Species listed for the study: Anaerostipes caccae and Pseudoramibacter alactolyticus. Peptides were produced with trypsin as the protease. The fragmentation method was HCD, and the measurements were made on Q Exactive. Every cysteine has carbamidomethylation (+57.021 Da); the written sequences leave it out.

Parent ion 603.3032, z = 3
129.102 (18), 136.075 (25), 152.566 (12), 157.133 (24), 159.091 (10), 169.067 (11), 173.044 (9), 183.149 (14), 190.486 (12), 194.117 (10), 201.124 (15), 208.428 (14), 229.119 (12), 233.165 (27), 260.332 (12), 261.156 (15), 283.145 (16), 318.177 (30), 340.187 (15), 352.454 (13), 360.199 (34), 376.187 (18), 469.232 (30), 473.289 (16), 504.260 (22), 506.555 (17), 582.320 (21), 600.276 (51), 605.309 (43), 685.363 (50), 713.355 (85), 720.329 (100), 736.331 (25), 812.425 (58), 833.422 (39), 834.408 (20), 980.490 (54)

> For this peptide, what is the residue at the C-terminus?
K = lysine.

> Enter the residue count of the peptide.
15 amino acid residues.

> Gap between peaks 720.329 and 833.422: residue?
The step is 113.093; leucine or isoleucine (L/I) has residue mass 113.084 and matches it.

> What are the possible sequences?
1) M(+15.99)PLEEIVFLDTWGNK, near certain, 99%

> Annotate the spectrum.
  261.16 y2
  318.18 y3
  504.26 y4
  605.31 y5
  720.33 y6
  833.42 y7
  980.49 y8
  129.10 y1-18
  340.19 int PLE
  376.19 int FLD
  469.23 int PLEE
  582.32 int PLEEI
  159.09 immonium W

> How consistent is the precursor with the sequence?
Against the calculated m/z of 603.3027, the error is +0.9 ppm.